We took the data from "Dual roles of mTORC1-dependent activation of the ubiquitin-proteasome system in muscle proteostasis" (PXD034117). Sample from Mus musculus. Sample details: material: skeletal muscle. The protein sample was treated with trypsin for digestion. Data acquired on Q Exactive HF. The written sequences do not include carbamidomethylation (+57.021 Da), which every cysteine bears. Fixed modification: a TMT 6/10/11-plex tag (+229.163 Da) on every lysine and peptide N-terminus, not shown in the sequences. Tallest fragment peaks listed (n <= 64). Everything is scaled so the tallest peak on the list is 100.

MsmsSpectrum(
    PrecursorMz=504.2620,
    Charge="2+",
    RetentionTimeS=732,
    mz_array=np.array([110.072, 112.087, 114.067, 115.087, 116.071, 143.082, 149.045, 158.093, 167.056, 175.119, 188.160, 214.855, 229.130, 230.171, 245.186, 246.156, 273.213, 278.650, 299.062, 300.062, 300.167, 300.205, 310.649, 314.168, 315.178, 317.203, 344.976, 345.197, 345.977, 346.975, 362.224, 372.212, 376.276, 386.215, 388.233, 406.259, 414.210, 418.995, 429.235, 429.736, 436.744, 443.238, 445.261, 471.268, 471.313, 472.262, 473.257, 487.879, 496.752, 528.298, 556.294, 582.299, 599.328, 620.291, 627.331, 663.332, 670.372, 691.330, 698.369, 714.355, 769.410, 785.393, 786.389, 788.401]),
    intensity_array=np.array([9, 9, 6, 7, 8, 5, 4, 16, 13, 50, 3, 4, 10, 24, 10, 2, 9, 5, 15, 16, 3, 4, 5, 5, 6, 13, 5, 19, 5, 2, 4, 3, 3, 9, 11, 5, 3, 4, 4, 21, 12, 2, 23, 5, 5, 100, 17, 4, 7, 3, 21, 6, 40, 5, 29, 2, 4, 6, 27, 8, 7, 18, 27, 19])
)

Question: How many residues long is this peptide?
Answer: Its length is 7 residues.

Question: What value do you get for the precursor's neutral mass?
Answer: In daltons, 1006.509, from (m/z − 1.00728) × 2.

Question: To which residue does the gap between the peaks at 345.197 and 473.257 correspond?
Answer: The difference is 128.060, which corresponds to glutamine (Q), residue mass 128.059.

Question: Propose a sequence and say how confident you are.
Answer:
#1 DQM(+15.99)AAAR - high

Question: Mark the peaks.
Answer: 112.09 (R-NH3 immonium) | 158.09 (y1-NH3) | 175.12 (y1) | 229.13 (y2-NH3) | 230.17 (intact tag) | 246.16 (y2) | 300.17 (y3-NH3) | 317.20 (a1) | 345.20 (b1) | 388.23 (y4) | 445.26 (a2) | 471.27 (y5-CH4SO) | 472.26 (precursor-CH4SO++) | 473.26 (b2) | 556.29 (b3-CH4SO) | 599.33 (y6-CH4SO) | 620.29 (b3) | 627.33 (b4-CH4SO) | 663.33 (y6) | 691.33 (b4) | 698.37 (b5-CH4SO) | 769.41 (b6-CH4SO)